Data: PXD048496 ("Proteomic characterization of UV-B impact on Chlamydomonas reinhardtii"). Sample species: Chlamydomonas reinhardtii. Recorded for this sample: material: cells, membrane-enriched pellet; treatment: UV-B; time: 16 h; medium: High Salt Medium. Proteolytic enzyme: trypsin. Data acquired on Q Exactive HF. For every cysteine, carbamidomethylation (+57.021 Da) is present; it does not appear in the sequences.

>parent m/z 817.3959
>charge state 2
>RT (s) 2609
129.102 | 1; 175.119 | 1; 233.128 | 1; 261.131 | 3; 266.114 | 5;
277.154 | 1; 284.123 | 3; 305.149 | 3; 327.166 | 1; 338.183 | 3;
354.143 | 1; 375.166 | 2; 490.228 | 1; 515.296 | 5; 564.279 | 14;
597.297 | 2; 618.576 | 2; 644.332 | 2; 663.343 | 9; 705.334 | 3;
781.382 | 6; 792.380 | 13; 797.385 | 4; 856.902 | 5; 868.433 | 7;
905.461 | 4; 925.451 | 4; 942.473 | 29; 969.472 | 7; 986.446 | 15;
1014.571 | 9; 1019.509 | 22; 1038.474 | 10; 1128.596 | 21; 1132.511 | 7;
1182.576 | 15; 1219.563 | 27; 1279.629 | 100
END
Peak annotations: y1 (175.119) | y2 (338.183) | y4 (564.279) | y5 (663.343) | y6 (792.380) | y7 (905.461) | y8 (1019.509) | y9 (1182.576) | y10 (1279.629) | b3 (284.123) | b3-H2O (266.114) | internal PYN (375.166)
Proposed peptide: EGPAPYNLEVPEYR
Conf.: confident, 99%
Chemical formula: C74H108N18O24; Stretches of unproven order: E1-P3, P11-E12